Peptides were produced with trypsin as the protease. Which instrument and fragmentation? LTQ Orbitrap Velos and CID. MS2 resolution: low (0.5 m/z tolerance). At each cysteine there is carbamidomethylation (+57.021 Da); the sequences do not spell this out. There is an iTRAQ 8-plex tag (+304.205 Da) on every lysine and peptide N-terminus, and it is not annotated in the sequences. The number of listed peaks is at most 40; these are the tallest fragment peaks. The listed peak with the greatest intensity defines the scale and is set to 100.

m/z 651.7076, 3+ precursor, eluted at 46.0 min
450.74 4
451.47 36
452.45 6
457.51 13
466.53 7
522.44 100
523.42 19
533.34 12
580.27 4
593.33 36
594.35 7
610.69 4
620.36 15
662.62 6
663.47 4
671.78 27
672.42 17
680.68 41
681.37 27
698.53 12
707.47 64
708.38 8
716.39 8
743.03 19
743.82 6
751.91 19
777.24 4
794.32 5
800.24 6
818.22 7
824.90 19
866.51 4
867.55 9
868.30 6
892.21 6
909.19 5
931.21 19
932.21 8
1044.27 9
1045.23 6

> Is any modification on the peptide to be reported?
No modification to report.

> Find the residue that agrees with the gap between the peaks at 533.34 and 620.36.
The match is serine (S): gap 87.02, residue mass 87.03.

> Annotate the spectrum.
mz,ion
451.47,y1
452.45,y1 isotope
457.51,b6-H2O^2
466.53,b6^2
522.44,y2
523.42,y2 isotope
533.34,b2
580.27,b8^2
593.33,y3
594.35,y3 isotope
620.36,b3
671.78,b10-H2O^2
680.68,b10^2 or y4
707.47,b11-H2O^2
716.39,b11^2
743.03,b12-H2O^2
751.91,b12^2
794.32,y5

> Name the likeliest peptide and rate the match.
DLSPTLLDNSAAK 0.99

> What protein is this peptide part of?
CTTNBP2 N-terminal like (Cttnbp2nl, A0ABK0LXY2, Rattus norvegicus), residues 524 to 536.